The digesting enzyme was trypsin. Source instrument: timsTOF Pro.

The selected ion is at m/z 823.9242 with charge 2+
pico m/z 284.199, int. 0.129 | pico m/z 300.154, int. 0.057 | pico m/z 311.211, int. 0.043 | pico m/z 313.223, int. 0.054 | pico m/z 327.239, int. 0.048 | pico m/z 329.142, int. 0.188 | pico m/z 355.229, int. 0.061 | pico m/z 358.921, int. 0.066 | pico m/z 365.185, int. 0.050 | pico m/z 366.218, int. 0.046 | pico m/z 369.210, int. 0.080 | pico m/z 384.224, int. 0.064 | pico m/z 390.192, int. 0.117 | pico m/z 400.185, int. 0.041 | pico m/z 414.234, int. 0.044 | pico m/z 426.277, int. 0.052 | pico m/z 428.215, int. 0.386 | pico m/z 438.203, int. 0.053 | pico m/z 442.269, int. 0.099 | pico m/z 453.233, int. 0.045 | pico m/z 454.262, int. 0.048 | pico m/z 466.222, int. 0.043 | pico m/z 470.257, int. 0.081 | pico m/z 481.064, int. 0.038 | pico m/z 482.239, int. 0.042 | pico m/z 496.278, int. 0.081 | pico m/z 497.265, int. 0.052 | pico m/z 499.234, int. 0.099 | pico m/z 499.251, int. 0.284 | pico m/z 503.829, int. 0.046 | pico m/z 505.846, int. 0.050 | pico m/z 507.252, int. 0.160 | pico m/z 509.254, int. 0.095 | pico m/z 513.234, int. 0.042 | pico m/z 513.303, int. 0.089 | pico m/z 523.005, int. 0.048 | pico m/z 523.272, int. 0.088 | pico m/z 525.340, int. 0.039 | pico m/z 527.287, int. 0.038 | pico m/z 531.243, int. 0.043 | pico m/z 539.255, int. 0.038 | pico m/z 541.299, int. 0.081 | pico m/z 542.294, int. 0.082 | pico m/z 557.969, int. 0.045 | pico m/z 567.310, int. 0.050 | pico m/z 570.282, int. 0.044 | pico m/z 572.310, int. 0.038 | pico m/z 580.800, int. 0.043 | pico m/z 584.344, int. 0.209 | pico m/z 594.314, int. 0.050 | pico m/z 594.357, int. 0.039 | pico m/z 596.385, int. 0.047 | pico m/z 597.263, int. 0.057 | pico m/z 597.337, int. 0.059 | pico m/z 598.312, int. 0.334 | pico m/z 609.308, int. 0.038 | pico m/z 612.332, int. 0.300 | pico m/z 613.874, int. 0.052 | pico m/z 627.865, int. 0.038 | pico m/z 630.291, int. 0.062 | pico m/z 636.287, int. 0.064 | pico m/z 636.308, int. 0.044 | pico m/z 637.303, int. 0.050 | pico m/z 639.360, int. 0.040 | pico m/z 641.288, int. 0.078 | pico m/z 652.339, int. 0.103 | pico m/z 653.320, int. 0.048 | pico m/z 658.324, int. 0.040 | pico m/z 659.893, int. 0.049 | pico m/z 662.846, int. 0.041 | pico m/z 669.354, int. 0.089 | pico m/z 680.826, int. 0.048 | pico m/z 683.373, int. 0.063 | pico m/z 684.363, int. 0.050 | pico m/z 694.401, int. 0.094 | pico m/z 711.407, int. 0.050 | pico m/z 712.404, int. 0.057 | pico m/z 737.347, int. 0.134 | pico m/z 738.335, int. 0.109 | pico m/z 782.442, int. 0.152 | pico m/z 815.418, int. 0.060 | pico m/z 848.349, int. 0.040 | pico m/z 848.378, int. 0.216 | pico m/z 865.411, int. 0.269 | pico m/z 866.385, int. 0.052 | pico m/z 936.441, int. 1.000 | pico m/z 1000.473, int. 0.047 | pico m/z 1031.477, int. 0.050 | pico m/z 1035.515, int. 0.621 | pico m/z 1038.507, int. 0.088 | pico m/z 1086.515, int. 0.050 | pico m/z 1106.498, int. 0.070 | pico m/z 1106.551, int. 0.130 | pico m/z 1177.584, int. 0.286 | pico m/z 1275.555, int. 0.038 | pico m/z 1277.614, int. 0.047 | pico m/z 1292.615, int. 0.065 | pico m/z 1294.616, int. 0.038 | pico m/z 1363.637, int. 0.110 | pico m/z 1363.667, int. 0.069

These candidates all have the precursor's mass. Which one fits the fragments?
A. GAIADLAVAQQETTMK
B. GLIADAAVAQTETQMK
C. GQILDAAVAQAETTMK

The peptide is GLIADAAVAQTETQMK (B). b and y ions that find a matching peak: 10 for A, 17 for B and 3 for C.

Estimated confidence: 99%
Assigned peaks: y4 (507.252) | y5 +E (636.308) | y6 +T (737.347) | y7 +Q (865.411) | y8 +A (936.441) | y9 +V (1035.515) | y10 +A (1106.551) | y11 +A (1177.584) | y12 +D (1292.615) | y13 +A (1363.667) | b3 +GLI (284.199) | b4 +A (355.229) | b5 +D (470.257) | b6 +A (541.299) | b7 +A (612.332) | b8 +V (711.407) | b9 +A (782.442) | y7-NH3 (848.378) | y9-H2O(2+) (509.254) | b7-H2O (594.314) | a4 (327.239) | a5 (442.269) | a6 (513.303) | a7 (584.344) | prec-NH3(2+) (815.418) | IAD internal (300.154)